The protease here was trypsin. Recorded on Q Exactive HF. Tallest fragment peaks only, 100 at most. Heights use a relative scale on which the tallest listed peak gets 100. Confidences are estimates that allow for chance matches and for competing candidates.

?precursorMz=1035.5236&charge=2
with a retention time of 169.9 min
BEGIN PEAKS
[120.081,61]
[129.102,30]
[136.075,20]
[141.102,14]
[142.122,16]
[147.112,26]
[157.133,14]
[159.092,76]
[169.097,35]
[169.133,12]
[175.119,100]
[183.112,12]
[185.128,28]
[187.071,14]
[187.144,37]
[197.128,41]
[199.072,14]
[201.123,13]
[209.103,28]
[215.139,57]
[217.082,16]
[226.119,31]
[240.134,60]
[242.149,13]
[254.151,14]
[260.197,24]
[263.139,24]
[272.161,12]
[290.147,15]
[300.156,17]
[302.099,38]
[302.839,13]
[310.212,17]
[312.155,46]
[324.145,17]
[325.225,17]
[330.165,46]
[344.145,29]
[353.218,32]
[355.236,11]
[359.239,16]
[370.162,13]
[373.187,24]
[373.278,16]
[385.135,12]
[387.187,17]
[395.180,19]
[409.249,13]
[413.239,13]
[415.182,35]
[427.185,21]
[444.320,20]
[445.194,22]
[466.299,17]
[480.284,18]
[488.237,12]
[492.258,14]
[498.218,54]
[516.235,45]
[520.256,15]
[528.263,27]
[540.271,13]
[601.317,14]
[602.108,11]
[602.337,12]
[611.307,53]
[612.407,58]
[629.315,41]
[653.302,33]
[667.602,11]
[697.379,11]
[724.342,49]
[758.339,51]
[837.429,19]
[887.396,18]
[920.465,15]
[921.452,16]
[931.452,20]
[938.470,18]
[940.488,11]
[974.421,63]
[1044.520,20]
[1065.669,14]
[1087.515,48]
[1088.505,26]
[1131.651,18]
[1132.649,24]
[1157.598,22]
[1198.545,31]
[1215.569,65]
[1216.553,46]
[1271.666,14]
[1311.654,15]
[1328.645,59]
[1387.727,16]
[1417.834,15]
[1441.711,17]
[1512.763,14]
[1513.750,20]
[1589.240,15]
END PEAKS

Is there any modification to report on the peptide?
No, none.

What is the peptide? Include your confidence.
ITLDDALIQLSEGTYFDR (near certain, 99%)

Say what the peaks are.
120.081,imm F
136.075,imm Y
175.119,y1
187.144,a2
197.128,b2-18
215.139,b2
290.147,y2
300.156,internal DAL
302.099,internal DDA
310.212,b3-18
344.145,internal LDD
355.236,internal LIQ
387.187,internal LSEG
413.239,internal DALI
415.182,internal LDDA
445.194,internal TLDD
540.271,b5-18
601.317,a6
611.307,b6-18
629.315,b6
758.339,y6
887.396,y7
974.421,y8
1087.515,y9
1198.545,y10-17
1215.569,y10
1328.645,y11
1441.711,y12
1512.763,y13
Apparently also in the isolation window: DTLWHALTPQFFPAALLK (2+, m/z 1035.07): y1 147.112, b2 217.082, y2 260.197, b3 330.165, y3 373.278, y4 444.320, y6 612.407, b5 653.302, b6 724.342, b7 837.429, b8 938.470, y10 1131.651